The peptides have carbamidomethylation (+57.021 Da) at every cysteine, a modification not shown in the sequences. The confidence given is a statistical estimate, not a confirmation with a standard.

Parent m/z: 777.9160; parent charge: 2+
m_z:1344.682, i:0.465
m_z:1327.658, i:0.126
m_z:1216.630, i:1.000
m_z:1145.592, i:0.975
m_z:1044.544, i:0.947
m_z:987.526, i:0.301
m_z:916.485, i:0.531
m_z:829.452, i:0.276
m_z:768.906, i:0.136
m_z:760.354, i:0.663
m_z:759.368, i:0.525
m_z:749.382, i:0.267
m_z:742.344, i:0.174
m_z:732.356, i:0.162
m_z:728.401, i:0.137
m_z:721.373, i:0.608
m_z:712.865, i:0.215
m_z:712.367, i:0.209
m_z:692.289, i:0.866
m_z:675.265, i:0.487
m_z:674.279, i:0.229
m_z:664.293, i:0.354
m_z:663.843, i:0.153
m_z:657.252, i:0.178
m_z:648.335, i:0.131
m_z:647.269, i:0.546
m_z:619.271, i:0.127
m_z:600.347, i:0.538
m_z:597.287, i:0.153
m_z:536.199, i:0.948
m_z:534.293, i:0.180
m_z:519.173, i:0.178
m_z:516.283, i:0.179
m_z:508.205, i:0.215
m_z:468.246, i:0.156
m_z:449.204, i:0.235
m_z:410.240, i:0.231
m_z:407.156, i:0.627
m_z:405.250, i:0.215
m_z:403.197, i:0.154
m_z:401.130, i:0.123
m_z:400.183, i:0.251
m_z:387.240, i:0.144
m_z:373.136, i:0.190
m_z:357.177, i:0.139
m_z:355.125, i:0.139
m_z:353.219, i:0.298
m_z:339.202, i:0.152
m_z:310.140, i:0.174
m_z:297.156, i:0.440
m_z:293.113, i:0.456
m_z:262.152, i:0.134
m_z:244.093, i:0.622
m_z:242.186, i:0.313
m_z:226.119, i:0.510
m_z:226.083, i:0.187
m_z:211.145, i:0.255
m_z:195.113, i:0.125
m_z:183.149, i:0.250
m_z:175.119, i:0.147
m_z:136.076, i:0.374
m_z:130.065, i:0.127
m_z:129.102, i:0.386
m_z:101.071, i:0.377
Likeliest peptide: LPQATGASTQPQLSR
Reliability: very strong, 99%
Mods: none
Elemental formula: C65H111N21O23
Precursor error: +0.8 ppm
Intensity explained: 41%
Cleavages seen: 12 of 14
Taxon: Mycobacterium tuberculosis
Precursor neutral mass: 1553.817 Da
Assignments: 1216.630: y12, 1145.592: y11, 1044.544: y10, 721.373: y14^2+, 600.347: y5, 916.485: y8, 1344.682: y13, 297.156: internal PQA, 101.071: imm(Q), 987.526: y9, 829.452: y7, 211.145: b2, 183.149: a2, 410.240: b4, 712.865: y14-NH3^2+, 712.367: y14-H2O^2+, 663.843: y13-H2O^2+, 339.202: b3, 175.119: y1, 728.401: y6, 768.906: p-H2O^2+, 262.152: y2, 1327.658: y13-NH3

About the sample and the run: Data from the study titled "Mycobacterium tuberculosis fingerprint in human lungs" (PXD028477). Species in the dataset: Homo sapiens and Mycobacterium tuberculosis H37Rv. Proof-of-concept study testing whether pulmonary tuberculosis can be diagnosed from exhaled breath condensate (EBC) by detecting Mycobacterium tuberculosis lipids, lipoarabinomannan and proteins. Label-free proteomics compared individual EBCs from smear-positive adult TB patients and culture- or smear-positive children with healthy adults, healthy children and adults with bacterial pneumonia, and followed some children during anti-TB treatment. Experimental condition: material: exhaled breath condensate; extract: total protein, trypsin digest. Digestion of the proteins employed trypsin. MS instrument: Q Exactive HF-X.